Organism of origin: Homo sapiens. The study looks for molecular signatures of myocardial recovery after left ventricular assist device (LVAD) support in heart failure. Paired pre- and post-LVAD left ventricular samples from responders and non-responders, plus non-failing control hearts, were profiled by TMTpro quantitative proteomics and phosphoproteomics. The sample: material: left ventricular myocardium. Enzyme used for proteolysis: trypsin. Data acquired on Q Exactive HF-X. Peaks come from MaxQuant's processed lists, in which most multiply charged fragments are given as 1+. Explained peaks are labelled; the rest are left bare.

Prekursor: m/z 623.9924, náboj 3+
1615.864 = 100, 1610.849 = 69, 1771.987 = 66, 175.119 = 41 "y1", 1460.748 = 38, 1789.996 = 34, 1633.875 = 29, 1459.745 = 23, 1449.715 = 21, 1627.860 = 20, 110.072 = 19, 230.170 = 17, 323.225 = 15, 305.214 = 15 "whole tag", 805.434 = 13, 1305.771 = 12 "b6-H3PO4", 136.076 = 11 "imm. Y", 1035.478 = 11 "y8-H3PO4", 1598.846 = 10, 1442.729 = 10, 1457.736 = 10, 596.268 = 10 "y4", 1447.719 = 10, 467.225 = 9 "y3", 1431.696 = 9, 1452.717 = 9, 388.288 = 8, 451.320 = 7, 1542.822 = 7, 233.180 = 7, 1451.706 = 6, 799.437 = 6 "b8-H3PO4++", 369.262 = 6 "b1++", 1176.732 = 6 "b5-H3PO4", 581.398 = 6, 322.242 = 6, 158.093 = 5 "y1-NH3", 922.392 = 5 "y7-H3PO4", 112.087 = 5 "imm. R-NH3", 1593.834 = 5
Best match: [TMTpro]-K[TMTpro]LS[Phospho]QEEYER [firm, 99%]
Precursor mass error: +1.2 ppm; Order not shown by the fragments: L2-E5, Y7-E8